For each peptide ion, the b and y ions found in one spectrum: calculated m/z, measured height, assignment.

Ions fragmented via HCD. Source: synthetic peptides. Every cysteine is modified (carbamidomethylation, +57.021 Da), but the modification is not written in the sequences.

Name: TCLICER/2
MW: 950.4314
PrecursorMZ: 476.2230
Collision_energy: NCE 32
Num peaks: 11
175.119 15 y1
262.086 37 b2
289.142 1 y4(2+)
304.162 4 y2
345.684 1 y5(2+)
375.170 9 b3
425.699 4 y6(2+)
464.192 37 y3
577.276 69 y4
690.360 100 y5
850.391 11 y6

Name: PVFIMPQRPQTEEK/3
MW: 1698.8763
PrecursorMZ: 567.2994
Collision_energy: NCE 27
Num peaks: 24
147.113 4 y1
197.128 26 b2
276.155 6 y2
344.197 10 b3
366.182 1 y6(2+)
405.198 1 y3
457.281 4 b4
485.271 1 b8(2+)
506.246 1 y4
508.262 1 y8(2+)
556.788 27 y9(2+)
588.321 2 b5
622.309 26 y10(2+)
648.350 1 b11(2+)
678.851 20 y11(2+)
712.871 1 b12(2+)
731.357 2 y6
752.385 100 y12(2+)
777.393 1 b13(2+)
801.919 19 y13(2+)
887.458 1 y7
1015.517 1 y8
1112.569 8 y9
1243.610 2 y10

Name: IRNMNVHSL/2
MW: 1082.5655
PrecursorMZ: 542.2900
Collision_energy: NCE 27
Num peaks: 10
110.071 52 imm H
132.102 12 y1
219.134 19 y2
356.193 24 y3
433.227 99 b7(2+)
476.743 100 b8(2+)
485.748 31 y8(2+)
629.319 17 b5
728.387 100 b6
865.446 17 b7

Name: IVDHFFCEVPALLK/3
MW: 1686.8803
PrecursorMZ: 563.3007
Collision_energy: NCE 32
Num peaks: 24
147.113 13 y1
213.160 9 b2
260.197 20 y2
271.189 22 y5(2+)
328.187 2 b3
373.281 12 y3
444.318 10 y4
460.210 2 b7(2+)
465.246 10 b4
541.371 100 y5
612.314 16 b5
640.439 11 y6
680.858 8 y11(2+)
738.371 11 y12(2+)
759.382 16 b6
769.482 7 y7
787.905 12 y13(2+)
919.413 10 b7
929.512 10 y8
1048.456 34 b8
1076.581 16 y9
1147.524 4 b9
1223.649 10 y10
1315.614 1 b11